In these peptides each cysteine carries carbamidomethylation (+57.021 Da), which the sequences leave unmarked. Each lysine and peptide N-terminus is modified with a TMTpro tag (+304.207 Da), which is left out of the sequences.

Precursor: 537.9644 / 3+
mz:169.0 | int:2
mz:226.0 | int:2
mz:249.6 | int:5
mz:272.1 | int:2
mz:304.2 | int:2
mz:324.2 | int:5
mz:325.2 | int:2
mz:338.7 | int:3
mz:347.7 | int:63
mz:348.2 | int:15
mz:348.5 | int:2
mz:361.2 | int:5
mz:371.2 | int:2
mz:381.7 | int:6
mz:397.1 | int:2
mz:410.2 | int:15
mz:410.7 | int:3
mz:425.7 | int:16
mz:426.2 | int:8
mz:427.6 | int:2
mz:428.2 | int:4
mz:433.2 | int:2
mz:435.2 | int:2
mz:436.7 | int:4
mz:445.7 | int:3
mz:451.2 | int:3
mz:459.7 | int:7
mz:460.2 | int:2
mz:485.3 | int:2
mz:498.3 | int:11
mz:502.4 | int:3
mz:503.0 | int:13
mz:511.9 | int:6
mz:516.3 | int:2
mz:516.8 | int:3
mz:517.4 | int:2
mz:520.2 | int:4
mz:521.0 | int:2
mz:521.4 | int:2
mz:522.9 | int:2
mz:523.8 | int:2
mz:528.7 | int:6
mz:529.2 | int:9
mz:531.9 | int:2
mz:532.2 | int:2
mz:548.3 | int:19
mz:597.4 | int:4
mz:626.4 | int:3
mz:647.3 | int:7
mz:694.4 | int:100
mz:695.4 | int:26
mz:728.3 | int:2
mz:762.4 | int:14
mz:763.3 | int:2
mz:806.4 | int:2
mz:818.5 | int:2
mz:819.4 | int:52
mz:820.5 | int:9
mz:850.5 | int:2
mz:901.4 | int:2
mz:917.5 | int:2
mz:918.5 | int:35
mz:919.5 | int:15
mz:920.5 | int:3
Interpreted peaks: 361.2 [y3], 498.3 [y4], 249.6 [y4^2], 597.4 [y5], 694.4 [y6], 347.7 [y6^2], 850.5 [y8], 425.7 [y8^2], 433.2 [b2], 548.3 [b3], 647.3 [b4], 762.4 [b5], 819.4 [b6], 410.2 [b6^2], 918.5 [b7], 695.4 [y6 iso1], 763.3 [b5 iso1], 820.5 [b6 iso1], 919.5 [b7 iso1]
What it could be:
#1 GADVDGVPVHSVR, probability 0.99
PTMs: only the fixed ones; Chemical formula: C63[13C]7H115N19[15N]2O22; Monoisotopic mass: 1610.8701 Da; Backbone bonds with an ion: 9 of 12; Protein's organism: Streptomyces formicae; Measured neutral mass: 1610.871 Da; Order taken from the database: G1-A2, S11-R13

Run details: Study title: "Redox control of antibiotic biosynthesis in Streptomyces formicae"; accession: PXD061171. Sample species: Streptomyces formicae. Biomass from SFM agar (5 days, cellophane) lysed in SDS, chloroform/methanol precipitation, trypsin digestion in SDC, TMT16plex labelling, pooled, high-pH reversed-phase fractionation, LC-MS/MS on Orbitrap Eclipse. Sample details: material: whole-cell biomass; medium: SFM agar; time: 5 days growth. Protease: trypsin. MS2 spectra: CID, acquired on Orbitrap Eclipse. MS2 resolution: low (0.5 m/z tolerance).